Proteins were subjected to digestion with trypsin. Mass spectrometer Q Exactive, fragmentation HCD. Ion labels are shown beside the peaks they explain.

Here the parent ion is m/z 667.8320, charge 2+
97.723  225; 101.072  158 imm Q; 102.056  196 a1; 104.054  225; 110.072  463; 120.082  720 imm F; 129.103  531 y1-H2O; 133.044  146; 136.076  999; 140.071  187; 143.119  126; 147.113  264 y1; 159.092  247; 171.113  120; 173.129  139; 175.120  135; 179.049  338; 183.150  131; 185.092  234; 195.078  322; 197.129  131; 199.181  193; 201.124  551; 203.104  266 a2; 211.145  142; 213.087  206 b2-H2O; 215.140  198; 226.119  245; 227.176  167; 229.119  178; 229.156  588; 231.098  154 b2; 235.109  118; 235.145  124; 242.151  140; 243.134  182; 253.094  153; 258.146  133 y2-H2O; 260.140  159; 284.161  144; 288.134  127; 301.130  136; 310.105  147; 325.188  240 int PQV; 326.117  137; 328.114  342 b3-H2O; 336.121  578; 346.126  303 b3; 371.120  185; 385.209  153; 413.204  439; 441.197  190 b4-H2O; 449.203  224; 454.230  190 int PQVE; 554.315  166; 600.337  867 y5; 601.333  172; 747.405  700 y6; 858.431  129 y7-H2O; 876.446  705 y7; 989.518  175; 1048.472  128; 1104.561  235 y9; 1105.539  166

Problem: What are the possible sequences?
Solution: ETDIEFPQVEK
Probability correct: 99%
Other possibilities: none in contention

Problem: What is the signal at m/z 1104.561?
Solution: Peak m/z 1104.561 -> y9: the last 9 residues (DIEFPQVEK), charge 1+.

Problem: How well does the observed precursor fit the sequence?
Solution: Taking 667.8274 as the calculated m/z, the error equals +7.0 ppm.

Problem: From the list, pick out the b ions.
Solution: b2 and b3.